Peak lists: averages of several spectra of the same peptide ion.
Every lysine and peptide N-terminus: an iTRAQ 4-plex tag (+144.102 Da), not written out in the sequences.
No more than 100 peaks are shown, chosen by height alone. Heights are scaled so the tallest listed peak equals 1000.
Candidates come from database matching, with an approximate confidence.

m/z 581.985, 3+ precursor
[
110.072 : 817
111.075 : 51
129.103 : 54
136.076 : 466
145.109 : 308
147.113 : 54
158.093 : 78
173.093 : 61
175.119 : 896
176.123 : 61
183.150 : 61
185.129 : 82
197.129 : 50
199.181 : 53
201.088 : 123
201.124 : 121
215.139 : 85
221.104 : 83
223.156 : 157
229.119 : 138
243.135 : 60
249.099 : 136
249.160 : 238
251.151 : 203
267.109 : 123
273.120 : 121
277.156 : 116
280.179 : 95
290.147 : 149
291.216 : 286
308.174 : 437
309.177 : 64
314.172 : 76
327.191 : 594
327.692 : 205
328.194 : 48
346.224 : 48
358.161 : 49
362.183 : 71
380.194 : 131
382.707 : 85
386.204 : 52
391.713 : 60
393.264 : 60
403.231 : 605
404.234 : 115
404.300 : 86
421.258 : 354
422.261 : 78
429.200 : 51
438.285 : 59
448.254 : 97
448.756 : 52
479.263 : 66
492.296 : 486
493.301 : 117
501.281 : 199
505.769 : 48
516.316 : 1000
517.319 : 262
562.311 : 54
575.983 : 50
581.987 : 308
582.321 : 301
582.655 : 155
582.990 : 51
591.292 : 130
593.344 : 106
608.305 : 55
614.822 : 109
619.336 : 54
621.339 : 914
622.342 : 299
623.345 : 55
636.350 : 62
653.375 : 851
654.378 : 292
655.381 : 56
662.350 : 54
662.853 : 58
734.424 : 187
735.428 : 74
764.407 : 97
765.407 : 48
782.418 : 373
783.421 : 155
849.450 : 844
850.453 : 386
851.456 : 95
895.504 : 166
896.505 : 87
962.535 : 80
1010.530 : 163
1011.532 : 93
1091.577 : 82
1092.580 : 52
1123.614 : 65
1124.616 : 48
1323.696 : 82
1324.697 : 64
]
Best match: YIAELDLEHLLDR
Match confidence: high, 99%
Runners-up: none in contention
Modified residues: only the fixed ones
Chemical formula: C76[13C]3H126N19[15N]O24
Calculated mass: 1742.9325 Da
Explained intensity: 91%
Bonds covered: 12 of 12
Fragment annotation:
  175.119 y(1)
  290.147 y(2)
  403.231 y(3)
  516.316 y(4)
  653.375 y(5)
  327.191 y(5)^2+
  782.418 y(6)
  391.713 y(6)^2+
  895.504 y(7)
  448.254 y(7)^2+
  1010.530 y(8)
  505.769 y(8)^2+
  1123.614 y(9)
  562.311 y(9)^2+
  1323.696 y(11)
  662.350 y(11)^2+
  308.174 b(1)
  421.258 b(2)
  492.296 b(3)
  621.339 b(4)
  734.424 b(5)
  849.450 b(6)
  962.535 b(7)
  1091.577 b(8)
  614.822 b(9)^2+
  158.093 y(1)-17
  273.120 y(2)-17
  386.204 y(3)-17
  636.350 y(5)-17
  764.407 y(6)-18
  382.707 y(6)-18^2+
  280.179 a(1)
  393.264 a(2)
  593.344 a(4)
  575.983 precursor-18^3+
  581.987 precursor^3+
  173.093 int. AE-28
  185.129 int. IA
  201.088 int. AE
  201.124 int. LD-28
  215.139 int. EL-28
  223.156 int. HL-28
  229.119 int. LD
  243.135 int. EL
  249.099 int. EH-18
  251.151 int. HL
  267.109 int. EH
  314.172 int. IAE
  358.161 int. ELD
  362.183 int. LEH-18
  380.194 int. LEH
  429.200 int. AELD
  479.263 int. HLLD
  110.072 H immonium
  136.076 Y immonium
  145.109 whole tag
  111.075 H immonium M+1
  176.123 y(1) M+1
  309.177 b(1) M+1
  327.692 y(5)^2+ M+1
  328.194 y(5)^2+ M+2
  404.234 y(3) M+1
  422.261 b(2) M+1
  448.756 y(7)^2+ M+1
  493.301 b(3) M+1
  517.319 y(4) M+1
  582.321 precursor^3+ M+1
  582.655 precursor^3+ M+2
  582.990 precursor^3+ M+3
  622.342 b(4) M+1
  623.345 b(4) M+2
  654.378 y(5) M+1
  655.381 y(5) M+2
  662.853 y(11)^2+ M+1
  735.428 b(5) M+1
  765.407 y(6)-18 M+1
  783.421 y(6) M+1
  850.453 b(6) M+1
  851.456 b(6) M+2
  896.505 y(7) M+1
  1011.532 y(8) M+1
  1092.580 b(8) M+1
  1124.616 y(9) M+1
  1324.697 y(11) M+1

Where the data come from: Sampled organism(s): Plasmodium falciparum. Precursor fragmentation: HCD.